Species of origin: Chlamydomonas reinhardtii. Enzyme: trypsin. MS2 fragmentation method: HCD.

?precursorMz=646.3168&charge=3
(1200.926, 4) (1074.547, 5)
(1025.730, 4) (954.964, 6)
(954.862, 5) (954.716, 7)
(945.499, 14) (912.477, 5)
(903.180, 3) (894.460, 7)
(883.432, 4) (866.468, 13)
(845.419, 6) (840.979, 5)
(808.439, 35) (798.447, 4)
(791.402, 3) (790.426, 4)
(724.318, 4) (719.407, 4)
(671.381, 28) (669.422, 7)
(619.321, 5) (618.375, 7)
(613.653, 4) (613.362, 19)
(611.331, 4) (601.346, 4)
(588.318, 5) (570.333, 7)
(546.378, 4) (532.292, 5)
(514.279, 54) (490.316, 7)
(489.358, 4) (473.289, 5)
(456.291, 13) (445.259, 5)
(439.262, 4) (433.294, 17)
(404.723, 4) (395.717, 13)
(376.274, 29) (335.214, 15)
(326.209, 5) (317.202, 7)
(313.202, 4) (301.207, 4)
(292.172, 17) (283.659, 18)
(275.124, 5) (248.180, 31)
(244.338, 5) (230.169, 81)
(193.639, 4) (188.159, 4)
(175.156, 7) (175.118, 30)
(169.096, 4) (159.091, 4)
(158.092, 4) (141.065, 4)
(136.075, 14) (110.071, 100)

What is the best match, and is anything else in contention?
(tmt)-SQS(ph)PPWHHTNPLAR (confidence 99%)

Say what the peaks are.
H immonium at 110.071, whole tag at 230.169, b3-H3PO4 at 514.279, y7 at 808.439, y1 at 175.118, y6 at 671.381, y8 at 945.499, y4 at 456.291, y7-H2O++ at 395.717, y5 at 570.333, b6-H3PO4 at 894.460, b1 at 317.202, internal HH at 275.124, b2 at 445.259, y7++ at 404.723, W immonium at 159.091, y1-NH3 at 158.092, b4-H3PO4 at 611.331, y4-NH3 at 439.262, y7-H2O at 790.426, precursor-H3PO4+++ at 613.653

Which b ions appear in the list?
b1 and b2.

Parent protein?
Uncharacterized protein (CHLRE_01g029350v5, A0A2K3E6N2), residues 875 to 888.